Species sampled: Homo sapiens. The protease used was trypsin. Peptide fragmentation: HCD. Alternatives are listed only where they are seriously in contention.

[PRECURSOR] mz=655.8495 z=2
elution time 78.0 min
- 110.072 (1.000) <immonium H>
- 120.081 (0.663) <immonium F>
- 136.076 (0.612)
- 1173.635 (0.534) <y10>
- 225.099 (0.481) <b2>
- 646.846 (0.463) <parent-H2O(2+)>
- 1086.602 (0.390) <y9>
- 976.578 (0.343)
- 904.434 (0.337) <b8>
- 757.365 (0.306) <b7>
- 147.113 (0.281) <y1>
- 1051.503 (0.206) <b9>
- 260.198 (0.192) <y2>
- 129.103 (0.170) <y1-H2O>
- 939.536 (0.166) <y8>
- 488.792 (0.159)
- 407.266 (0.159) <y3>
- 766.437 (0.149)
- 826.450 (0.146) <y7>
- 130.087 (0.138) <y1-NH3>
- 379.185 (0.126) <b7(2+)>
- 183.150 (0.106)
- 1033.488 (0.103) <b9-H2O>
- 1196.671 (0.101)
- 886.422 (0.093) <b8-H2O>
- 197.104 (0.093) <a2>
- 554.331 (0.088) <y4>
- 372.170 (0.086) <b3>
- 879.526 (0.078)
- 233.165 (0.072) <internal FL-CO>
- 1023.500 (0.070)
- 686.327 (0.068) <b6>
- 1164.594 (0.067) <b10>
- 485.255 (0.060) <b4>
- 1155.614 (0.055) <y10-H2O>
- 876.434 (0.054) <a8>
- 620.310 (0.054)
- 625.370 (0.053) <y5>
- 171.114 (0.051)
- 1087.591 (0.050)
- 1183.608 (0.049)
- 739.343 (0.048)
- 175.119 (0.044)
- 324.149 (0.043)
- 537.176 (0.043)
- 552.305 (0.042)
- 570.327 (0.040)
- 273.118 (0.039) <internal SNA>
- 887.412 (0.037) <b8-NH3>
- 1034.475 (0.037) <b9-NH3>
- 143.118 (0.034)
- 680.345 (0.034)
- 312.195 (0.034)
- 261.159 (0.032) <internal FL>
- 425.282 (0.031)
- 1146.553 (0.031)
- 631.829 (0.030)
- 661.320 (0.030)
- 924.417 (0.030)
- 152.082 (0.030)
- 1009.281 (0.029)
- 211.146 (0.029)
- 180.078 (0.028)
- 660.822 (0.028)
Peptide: HSFLSNAFFLK
How sure: secure
Not ruled out: none close
Monoisotopic mass: 1309.6819 Da | Matched intensity: 73%